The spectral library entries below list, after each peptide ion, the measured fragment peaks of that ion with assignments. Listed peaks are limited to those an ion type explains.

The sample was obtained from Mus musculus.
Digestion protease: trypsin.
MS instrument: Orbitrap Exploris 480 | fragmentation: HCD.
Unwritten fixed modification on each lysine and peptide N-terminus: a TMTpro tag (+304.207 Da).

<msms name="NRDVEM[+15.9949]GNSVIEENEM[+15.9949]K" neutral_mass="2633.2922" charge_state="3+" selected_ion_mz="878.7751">
<moz>305.22 451.32 534.36 598.36 618.80 653.31 653.82 662.32 662.82 663.40 690.39 711.85 712.36 727.40 768.40 768.90 772.43 777.45 832.92 841.45 906.49 918.50 1035.53 1099.53 1148.62 1149.62 1358.70 1359.71 1600.83</moz>
<height>29 100 77 23 36 17 26 55 57 29 17 43 47 16 22 27 19 44 20 16 35 24 42 33 18 24 17 18 16</height>
<ion>"tag ion" "y(1)+" "y(2)-CH4SO+" "y(2)+" "b(8)++" "b(9)-H2O++" "b(9)-H2O++ isotope" "b(9)++" "b(9)++ isotope" "y(3)-CH4SO+" "b(3)+" "b(10)++" "b(10)++ isotope" "y(3)+" "b(11)++" "b(11)++ isotope" "b(4)-NH3+" "y(4)-CH4SO+" "b(12)++" "y(4)+" "y(5)-CH4SO+" "b(5)+" "y(6)-CH4SO+" "y(6)+" "y(7)-CH4SO+" "y(7)-CH4SO+ isotope" "b(10)-CH4SO+" "b(10)-CH4SO+ isotope" "b(12)-CH4SO+"</ion>
</msms>
Confidence: secure, 99%

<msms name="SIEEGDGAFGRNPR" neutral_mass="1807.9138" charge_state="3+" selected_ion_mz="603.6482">
<moz>120.08 175.12 272.17 305.22 361.20 386.22 392.25 437.74 505.33 523.76 582.32 634.38 709.35 729.38 763.42 874.47 1029.48</moz>
<height>21 64 14 21 10 13 9 100 10 19 16 18 9 11 12 18 9</height>
<ion>"F immonium" "y(1)+" "y(2)+" "tag ion" "internal FGR" "y(3)+" "b(1)+" "y(8)++" "b(2)+" "y(10)++" "y(5)-NH3+" "b(3)+" "y(13)++" "y(6)-NH3+" "b(4)+" "y(8)+" "y(10)-NH3+"</ion>
</msms>
Confidence: secure, 99%